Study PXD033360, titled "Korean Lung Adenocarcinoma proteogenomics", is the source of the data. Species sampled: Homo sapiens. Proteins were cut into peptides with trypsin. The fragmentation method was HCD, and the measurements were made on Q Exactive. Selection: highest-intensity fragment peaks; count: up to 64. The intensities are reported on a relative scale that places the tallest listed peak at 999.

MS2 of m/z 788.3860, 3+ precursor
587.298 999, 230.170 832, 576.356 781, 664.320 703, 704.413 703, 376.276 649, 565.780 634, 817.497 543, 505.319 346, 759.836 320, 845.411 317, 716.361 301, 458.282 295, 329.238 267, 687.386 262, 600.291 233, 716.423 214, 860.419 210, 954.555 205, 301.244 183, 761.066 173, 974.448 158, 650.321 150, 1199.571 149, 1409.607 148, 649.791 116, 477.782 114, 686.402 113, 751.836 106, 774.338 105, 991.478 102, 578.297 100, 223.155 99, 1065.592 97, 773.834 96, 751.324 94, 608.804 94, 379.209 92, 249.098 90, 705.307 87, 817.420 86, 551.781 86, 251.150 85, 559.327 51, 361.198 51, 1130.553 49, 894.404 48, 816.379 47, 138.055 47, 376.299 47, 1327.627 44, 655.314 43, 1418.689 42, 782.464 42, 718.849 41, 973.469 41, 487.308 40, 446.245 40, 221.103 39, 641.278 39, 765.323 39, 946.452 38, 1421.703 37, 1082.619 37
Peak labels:
* 376.28 = y1
* 505.32 = y2
* 576.36 = y3
* 704.41 = y4
* 817.50 = y5
* 954.56 = y6
* 477.78 = y6^2+
* 1082.62 = y7
* 329.24 = b1
* 458.28 = b2
* 716.36 = b4
* 845.41 = b5
* 974.45 = b6
* 1130.55 = b7
* 565.78 = b7^2+
* 641.28 = b8^2+
* 1409.61 = b9
* 705.31 = b9^2+
* 773.83 = b10^2+
* 894.40 = b12^2+
* 487.31 = y2-H2O
* 686.40 = y4-H2O
* 687.39 = y4-NH3
* 1065.59 = y7-NH3
* 765.32 = b10-NH3^2+
* 301.24 = a1
* 559.33 = a3
* 817.42 = a5
* 946.45 = a6
* 223.16 = int(HL-CO)
* 251.15 = int(HL)
* 379.21 = int(QHL)
* 230.17 = intact tag
* 774.34 = b10^2+ isotope
Possible identities:
1. [TMT6plex]-VEEEEERC[Trioxidation]QHLQAEK[TMT6plex], 0.90
Cleavages seen: 13 of 14
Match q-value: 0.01
From protein: Myosin-9 (MYH9, P35579)
Position in protein: 924-938
Observed mass: 2362.136 Da
Residues the ladder does not order: none